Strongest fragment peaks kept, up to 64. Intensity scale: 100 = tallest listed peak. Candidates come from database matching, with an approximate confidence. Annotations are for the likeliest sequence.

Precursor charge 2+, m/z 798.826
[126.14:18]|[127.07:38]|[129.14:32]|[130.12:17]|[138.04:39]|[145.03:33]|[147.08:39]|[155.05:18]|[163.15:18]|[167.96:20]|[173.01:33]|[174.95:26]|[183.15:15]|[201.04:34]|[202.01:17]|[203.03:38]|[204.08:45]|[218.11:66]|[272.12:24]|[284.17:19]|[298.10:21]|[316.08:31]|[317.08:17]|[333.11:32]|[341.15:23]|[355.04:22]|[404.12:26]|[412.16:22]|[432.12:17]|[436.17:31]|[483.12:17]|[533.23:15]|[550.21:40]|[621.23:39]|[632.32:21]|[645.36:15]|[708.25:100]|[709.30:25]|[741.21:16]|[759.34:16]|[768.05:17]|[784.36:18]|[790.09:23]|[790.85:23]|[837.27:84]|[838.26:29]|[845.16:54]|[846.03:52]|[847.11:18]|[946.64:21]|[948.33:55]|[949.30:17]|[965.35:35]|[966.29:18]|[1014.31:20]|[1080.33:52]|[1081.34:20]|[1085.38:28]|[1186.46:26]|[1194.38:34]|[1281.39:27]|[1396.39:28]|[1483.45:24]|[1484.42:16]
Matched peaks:
ion	m/z
y1	147.08
y2	218.11
y3	333.11
y4	436.17
y5	550.21
y6	621.23
y7	708.25
y8	837.27
y9	965.35
y9++	483.12
y10	1080.33
y11	1194.38
y12	1281.39
y13	1396.39
y14	1483.45
b2	201.04
b3	316.08
y1-H2O	129.14
y5-NH3	533.23
b2-H2O	183.15
b3-H2O	298.10
a2	173.01
b6 or y12-H2O++	632.32
y9-NH3 or a9	948.33
precursor-H2O++	790.09
y7 iso1	709.30
y8 iso1	838.26
y9 iso1	966.29
y10 iso1	1081.34
y14 iso1	1484.42
Ranked matches:
1) ISDSNDQESANCDAK: 99%
Modifications: none | Elemental formula: C60H97N19O30S | Monoisotopic mass: 1595.6369 Da | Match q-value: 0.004 | Source protein: General transcription factor 3C polypeptide 3 (GTF3C3, Q9Y5Q9) | Protein positions: 596-610 | Protein's organism: Homo sapiens | Precursor neutral mass: 1595.637 Da | Order not shown by the fragments: none

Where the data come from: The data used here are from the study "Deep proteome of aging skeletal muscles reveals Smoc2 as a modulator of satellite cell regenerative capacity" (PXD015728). The sample was taken from Homo sapiens. The proteins had been digested by trypsin. The instrument used was Orbitrap Fusion Lumos. Fragments were measured at unit resolution, so match them within 0.5 m/z.